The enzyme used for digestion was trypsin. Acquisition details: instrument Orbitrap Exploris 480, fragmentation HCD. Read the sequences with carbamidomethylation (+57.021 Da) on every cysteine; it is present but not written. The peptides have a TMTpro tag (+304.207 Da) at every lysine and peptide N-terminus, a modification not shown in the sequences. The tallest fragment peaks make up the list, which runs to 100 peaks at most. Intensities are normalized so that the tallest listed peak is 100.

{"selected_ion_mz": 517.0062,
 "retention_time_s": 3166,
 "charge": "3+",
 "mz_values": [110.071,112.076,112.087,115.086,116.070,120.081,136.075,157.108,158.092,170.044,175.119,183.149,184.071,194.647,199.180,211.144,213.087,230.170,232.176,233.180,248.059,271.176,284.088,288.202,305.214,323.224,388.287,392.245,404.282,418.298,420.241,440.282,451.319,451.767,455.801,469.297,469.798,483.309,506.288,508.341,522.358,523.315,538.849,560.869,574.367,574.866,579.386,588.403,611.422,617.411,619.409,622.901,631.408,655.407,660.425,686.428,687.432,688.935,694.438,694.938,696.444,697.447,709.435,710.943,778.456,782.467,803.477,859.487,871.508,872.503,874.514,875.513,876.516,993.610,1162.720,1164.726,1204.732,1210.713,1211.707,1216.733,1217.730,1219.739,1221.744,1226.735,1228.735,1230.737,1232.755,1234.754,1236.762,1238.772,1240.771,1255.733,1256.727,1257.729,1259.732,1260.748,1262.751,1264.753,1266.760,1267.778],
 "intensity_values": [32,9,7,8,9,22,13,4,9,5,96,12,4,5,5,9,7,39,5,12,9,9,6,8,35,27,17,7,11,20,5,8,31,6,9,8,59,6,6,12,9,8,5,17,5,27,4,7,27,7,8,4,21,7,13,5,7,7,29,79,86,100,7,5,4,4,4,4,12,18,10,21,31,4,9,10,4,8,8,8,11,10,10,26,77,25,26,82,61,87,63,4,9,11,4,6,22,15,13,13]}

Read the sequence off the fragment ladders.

With a charge of 3+, the precursor at m/z 517.0062 amounts to 1547.997 Da as a neutral molecule.

The y ladder begins at 19.018 (water plus a proton) and is read from the C-terminus:
y1 175.119: +156.101 = R
y2 288.202: +113.083 = L/I
y(n) 611.422: +323.220 = a stretch that the mass alone does not identify
Subtract the last y ion from the whole peptide (MH+): 937.58 = a stretch that the mass alone does not identify

b series read N-terminus first; origin at a proton (1.007):
b1 392.245: +391.238 = S with the terminal +304.21
b2 506.288: +114.043 = N

Between the cleavages of b 506.288 and y 611.422, by the precursor mass: 432.30 = K(+304.21)

Result: SNK[323.220]LR, incomplete where a mass is shown. Leu and Ile weigh the same, so both are written L.

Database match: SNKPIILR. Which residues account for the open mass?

323.220: PII, 323.221 by calculation
Peptide mass: 1548.001 Da (calculated).

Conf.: 0.99
Peak labels: imm. R-NH3 (112.087); y1-H2O (157.108); y1-NH3 (158.092); y1 (175.119); y2-NH3 (271.176); y2 (288.202); whole tag (305.214); b1 (392.245); b3++ (469.798); b2 (506.288); b5++ (574.866); y7++ (579.386); y5 (611.422); b6-NH3++ (622.901); b6++ (631.408)